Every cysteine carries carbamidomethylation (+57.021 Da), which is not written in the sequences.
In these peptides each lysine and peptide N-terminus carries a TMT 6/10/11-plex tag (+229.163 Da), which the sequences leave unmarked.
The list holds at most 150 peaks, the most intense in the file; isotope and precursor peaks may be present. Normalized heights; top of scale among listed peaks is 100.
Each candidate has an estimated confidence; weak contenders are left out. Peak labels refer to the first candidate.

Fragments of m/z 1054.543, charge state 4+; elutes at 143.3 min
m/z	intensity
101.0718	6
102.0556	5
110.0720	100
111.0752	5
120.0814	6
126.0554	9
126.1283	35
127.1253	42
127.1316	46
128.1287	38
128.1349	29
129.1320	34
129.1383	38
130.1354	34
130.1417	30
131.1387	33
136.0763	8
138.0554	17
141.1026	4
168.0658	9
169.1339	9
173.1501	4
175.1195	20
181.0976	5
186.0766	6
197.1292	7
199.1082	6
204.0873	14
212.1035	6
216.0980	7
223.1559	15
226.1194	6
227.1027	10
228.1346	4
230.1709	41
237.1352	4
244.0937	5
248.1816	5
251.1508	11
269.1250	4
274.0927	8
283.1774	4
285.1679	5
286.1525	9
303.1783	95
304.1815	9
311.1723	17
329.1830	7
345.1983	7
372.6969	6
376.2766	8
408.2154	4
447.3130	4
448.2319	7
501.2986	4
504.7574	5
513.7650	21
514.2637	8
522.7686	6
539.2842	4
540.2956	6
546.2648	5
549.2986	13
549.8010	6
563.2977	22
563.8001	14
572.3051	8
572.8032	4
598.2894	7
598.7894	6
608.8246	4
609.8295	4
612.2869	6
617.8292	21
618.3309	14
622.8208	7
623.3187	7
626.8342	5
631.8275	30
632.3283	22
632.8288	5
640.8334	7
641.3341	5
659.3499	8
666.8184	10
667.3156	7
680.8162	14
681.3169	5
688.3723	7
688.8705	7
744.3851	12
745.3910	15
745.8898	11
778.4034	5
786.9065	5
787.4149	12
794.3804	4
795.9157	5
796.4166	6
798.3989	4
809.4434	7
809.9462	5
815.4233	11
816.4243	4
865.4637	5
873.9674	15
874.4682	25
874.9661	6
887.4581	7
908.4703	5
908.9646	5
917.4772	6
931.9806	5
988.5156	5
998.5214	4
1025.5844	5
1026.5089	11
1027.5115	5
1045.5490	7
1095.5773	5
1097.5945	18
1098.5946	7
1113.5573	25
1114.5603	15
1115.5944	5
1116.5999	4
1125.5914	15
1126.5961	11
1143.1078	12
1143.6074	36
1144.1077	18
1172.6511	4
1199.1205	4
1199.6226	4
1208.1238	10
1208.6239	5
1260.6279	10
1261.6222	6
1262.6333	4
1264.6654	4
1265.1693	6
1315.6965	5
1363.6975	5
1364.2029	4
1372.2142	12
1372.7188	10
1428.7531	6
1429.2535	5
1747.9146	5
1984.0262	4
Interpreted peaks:
101.0718	Q immonium
102.0556	E immonium
110.0720	H immonium
111.0752	H immonium 13C
120.0814	F immonium
126.1283	reporter
127.1253	reporter
127.1316	reporter
128.1287	reporter
128.1349	reporter
129.1320	reporter
129.1383	reporter
130.1354	reporter
130.1417	reporter
131.1387	reporter
169.1339	int. PV-CO
175.1195	y1
197.1292	int. PV
199.1082	int. EP-CO
212.1035	int. PN
216.0980	int. NT
227.1027	int. EP
228.1346	int. IN
230.1709	intact tag
237.1352	int. VH
244.0937	int. QD
251.1508	b2^2
285.1679	y2-H2O
286.1525	y2-NH3
303.1783	y2
304.1815	y2 13C
311.1723	int. PNV
329.1830	b4-H3PO4^2
345.1983	b1
372.6969	b5-H3PO4^2
408.2154	b6-H3PO4^2
448.2319	int. PNVH
501.2986	b2
513.7650	b8-H3PO4^2
514.2637	b8-H3PO4^2 13C
539.2842	int. PVNID
546.2648	y4
563.2977	b9-H3PO4^2
563.8001	b9-H3PO4^2 13C
612.2869	b9^2
631.8275	b10-H3PO4^2
632.3283	b10-H3PO4^2 13C
632.8288	b10-H3PO4^2 13C2
659.3499	y5
680.8162	b10^2
681.3169	b10^2 13C
688.3723	b11-H3PO4^2
688.8705	b11-H3PO4^2 13C
744.3851	b5-H3PO4
745.3910	b12-H3PO4^2
745.8898	b12-H3PO4^2 13C
794.3804	b12^2
795.9157	b13-H3PO4^2
796.4166	b13-H3PO4^2 13C
809.4434	y11^2
809.9462	y11^2 13C
815.4233	b6-H3PO4
816.4243	b6-H3PO4 13C
873.9674	y12^2
874.4682	y12^2 13C
874.9661	y12^2 13C2
887.4581	y7
1113.5573	y9
1114.5603	y9 13C
1125.5914	b9-H3PO4
1126.5961	b9-H3PO4 13C
1143.1078	y17^2
1199.1205	y18-NH3^2
1199.6226	y18-NH3^2 13C
1260.6279	y10
1261.6222	y10 13C
1262.6333	y10 13C2
Candidates:
#1 DRSS[+79.9663]SAPNVHINTIEPVNIDEKFPEVELQDQR | 45%
#2 DRS[+79.9663]SSAPNVHINTIEPVNIDEKFPEVELQDQR | 40%
#3 DRSSS[+79.9663]APNVHINTIEPVNIDEKFPEVELQDQR | 15%
Protein match: Isoform 1 of Serine/threonine-protein kinase B-raf (Braf, P28028-1)
Location: 344-375
Observed mass: 4214.143 Da

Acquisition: The sample was obtained from Mus musculus. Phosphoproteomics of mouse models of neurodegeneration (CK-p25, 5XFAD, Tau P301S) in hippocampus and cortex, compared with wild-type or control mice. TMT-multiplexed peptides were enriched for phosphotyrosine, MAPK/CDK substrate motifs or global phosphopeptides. The protein sample was treated with trypsin for digestion. Precursor fragmentation: HCD.